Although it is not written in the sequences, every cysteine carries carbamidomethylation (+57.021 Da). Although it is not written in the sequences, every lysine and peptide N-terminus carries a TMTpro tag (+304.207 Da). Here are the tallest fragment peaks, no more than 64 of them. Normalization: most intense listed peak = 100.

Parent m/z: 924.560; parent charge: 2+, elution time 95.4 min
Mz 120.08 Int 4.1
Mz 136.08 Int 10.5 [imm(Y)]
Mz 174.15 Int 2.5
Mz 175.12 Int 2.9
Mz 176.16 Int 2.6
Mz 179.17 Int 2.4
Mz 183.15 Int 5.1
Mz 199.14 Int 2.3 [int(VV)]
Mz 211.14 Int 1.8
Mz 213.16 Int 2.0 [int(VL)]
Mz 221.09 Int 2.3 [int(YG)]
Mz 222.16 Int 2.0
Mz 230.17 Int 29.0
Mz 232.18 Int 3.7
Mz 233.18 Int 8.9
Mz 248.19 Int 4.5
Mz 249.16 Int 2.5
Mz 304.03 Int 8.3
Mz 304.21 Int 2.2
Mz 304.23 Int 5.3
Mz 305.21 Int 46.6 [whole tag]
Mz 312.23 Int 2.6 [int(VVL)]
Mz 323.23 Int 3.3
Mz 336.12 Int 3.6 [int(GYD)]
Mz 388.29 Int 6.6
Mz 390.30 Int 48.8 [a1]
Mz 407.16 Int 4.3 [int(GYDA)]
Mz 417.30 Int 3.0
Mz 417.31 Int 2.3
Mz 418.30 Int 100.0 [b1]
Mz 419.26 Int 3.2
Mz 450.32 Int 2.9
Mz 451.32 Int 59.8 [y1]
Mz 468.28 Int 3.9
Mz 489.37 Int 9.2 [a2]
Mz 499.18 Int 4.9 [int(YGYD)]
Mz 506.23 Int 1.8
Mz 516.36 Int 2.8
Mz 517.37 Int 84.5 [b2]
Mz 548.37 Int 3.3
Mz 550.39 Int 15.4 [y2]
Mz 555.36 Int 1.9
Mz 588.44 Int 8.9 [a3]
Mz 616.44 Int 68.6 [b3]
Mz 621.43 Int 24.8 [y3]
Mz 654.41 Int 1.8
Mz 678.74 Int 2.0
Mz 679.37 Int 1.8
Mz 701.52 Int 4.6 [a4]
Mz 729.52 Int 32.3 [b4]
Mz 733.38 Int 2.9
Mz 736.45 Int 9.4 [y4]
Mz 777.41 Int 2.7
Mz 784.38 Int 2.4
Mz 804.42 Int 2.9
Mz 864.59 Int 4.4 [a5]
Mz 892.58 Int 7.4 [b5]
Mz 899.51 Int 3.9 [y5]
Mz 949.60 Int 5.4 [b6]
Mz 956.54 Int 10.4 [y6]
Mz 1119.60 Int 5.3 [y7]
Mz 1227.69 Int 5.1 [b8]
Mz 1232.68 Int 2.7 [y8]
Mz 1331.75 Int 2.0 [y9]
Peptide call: IVVLYGYDAVK (very strong)
Theoretical neutral mass: 1847.1054 Da | Share of listed intensity explained: 81% | Bond coverage: 10 of 10 | Observed mass: 1847.105 Da

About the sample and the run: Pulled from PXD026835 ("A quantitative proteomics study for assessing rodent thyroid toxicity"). Species of origin: Rattus norvegicus. Experimental condition: strain: Wistar (RjHan:WI), male; material: liver; fraction: 1. The sample was digested using trypsin. MS2 spectra: HCD, acquired on Q Exactive HF.